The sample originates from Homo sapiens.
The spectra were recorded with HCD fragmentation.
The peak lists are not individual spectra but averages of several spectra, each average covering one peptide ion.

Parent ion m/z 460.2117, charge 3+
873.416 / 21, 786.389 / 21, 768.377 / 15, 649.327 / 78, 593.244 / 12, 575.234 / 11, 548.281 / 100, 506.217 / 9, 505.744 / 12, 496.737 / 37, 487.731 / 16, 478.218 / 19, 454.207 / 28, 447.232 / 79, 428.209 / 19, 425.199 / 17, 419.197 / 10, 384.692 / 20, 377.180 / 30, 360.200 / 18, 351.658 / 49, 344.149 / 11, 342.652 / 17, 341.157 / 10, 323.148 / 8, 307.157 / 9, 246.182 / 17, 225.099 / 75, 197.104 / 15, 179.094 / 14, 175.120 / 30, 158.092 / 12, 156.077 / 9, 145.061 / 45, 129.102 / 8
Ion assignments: 145.061: b2, 158.092: y1-NH3, 175.120: y1, 197.104: int(SH-CO), 225.099: int(SH), 360.200: y3, 384.692: y7-H2O++, 428.209: y8-H2O++, 447.232: y4, 454.207: precursor-H2O+++, 478.218: a5, 496.737: y9-H2O++, 505.744: y9++, 506.217: b5, 548.281: y5, 575.234: b6-H2O, 593.244: b6, 649.327: y6, 768.377: y7-H2O, 786.389: y7, 873.416: y8
Hits:
1. SGSHHSHTTSQGR: 0.99
Modifications: none
Elemental formula: C53H83N23O21
Calculated mass: 1377.6134 Da
Cleavages seen: 9 of 12
Taxon: Homo sapiens
Residues whose order the peaks leave open: S1-G2, S3-H4, Q11-G12